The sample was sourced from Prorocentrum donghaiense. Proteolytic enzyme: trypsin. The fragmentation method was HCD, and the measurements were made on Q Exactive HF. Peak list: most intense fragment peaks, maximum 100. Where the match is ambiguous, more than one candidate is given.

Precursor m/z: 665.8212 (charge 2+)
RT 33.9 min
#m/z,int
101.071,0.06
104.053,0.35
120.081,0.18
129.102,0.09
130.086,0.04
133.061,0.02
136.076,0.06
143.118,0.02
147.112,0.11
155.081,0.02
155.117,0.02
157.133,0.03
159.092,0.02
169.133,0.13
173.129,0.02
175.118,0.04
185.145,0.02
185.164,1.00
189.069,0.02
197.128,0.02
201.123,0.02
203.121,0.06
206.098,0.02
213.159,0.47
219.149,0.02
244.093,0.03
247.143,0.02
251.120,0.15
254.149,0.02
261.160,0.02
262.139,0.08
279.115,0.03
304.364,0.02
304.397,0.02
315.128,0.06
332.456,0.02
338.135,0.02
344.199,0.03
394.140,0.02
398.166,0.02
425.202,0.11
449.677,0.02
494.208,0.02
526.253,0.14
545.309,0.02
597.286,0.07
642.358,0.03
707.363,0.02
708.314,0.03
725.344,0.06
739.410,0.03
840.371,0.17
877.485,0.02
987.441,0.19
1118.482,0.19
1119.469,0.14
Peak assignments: y1 = 147.112, y2 = 262.139, y3 = 425.202, y4 = 526.253, y5 = 597.286, y6 = 725.344, y7 = 840.371, y8 = 987.441, y9 = 1118.482, b2 = 213.159, b3 = 344.199, y1-18 = 129.102, y1-17 = 130.086, y6-17 = 708.314, a2 = 185.164, int. DQ = 244.093, int. MF-28 = 251.120, int. MF = 279.115, int. DQA = 315.128, int. MFD = 394.140, imm. Q = 101.071, imm. M = 104.053, imm. F = 120.081, imm. Y = 136.076
First choice: LVMFDQATYDK
Probability correct: 99%
PTMs: none
Monoisotopic mass: 1329.6275 Da
Error: +0.3 ppm
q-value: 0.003
Termini: one end was not made by the enzyme